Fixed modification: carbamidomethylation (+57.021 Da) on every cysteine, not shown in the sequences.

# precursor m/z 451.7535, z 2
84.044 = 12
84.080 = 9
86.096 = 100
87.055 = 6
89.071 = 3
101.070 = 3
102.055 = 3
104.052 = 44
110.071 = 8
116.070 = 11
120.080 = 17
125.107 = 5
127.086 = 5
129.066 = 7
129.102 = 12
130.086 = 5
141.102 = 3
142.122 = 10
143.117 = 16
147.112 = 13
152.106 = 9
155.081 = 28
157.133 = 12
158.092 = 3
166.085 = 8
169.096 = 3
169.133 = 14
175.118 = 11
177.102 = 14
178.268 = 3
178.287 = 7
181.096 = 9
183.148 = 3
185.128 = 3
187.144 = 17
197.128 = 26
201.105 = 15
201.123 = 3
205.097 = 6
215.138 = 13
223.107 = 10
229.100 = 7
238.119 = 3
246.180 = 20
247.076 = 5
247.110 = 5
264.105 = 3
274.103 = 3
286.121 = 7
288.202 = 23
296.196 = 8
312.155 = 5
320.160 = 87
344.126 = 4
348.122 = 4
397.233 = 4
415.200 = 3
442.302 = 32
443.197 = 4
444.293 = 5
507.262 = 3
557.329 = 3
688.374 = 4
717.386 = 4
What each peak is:
147.112	y1 +K
246.180	y2 +V
442.302	y4 +PV
557.329	y5 +D
688.374	y6 +M
215.138	b2 +LT
129.102	y1-18
130.086	y1-17
197.128	b2-18
443.197	b4-18
187.144	a2
296.196	int(PVV)
312.155	int(DPV)
344.126	int(MDP)
348.122	int(TMD)
84.080	immonium K-17
86.096	immonium L/I
104.052	immonium M
Call: LTMDPVVK
Chance of being right: 98%
Modified residues: none
Elemental formula: C40H71N9O12S
Precursor error: -2.0 ppm
Backbone bonds with an ion: 5 of 7
Protein match: Heat shock 70 kDa protein 4 (HSPA4, P34932)
Species: Homo sapiens
Measured neutral mass: 901.492 Da
Termini: one end was not made by the enzyme

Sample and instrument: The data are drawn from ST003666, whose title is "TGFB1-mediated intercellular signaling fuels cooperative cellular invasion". The sample was sourced from Homo sapiens. Conditioned media from leader and follower cultures; label-free LC-MS/MS proteomics on Orbitrap Fusion Lumos, searched against human UniProtKB/Swiss-Prot. Proteins were proteolysed with trypsin. Spectra were acquired by HCD fragmentation; the instrument was Thermo Orbitrap Fusion Lumos Tribrid.